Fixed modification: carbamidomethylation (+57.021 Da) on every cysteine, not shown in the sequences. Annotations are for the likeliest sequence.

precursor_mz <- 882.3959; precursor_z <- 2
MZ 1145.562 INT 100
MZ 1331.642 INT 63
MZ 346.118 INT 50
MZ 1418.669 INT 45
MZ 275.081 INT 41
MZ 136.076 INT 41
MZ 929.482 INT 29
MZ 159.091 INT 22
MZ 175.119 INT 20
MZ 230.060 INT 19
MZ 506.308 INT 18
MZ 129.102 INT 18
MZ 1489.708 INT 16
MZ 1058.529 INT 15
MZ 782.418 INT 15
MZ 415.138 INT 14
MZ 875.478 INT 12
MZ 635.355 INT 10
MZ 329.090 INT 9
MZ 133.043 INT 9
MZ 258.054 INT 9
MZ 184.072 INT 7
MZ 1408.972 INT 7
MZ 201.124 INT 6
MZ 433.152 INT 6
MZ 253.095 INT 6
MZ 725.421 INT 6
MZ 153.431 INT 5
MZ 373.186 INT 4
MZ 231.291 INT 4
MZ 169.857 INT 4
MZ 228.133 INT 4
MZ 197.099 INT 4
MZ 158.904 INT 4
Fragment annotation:
175.119: y1 +R
506.308: y4 +AFI
635.355: y5 +E
782.418: y6 +F
929.482: y7 +F
1058.529: y8 +E
1145.562: y9 +S
1331.642: y10 +W
1418.669: y11 +S
1489.708: y12 +A
275.081: b2 +CN
346.118: b3 +A
433.152: b4 +S
258.054: b2-17
329.090: b3-17
415.138: b4-18
133.043: a1
159.091: imm. W
Ranked matches:
#1 CNASWSEFFEAFIR (very strong, 99%)
Modifications: only the fixed ones; Elemental formula: C81H110N20O23S; Matched intensity: 77%; Protein: Sulfotransferase domain-containing protein (NEMVEDRAFT_v1g106239, A7S681); Location: 136-149; Order not fixed by the main ion series: C1-N2, A11-I13

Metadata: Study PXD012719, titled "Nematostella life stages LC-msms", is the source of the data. The analysed material came from Nematostella vectensis. The peptides come from proteins digested with trypsin. The mass spectrometer used for acquisition was Q Exactive. Processing: isotope clusters collapsed and converted to charge 1; other peaks left as measured.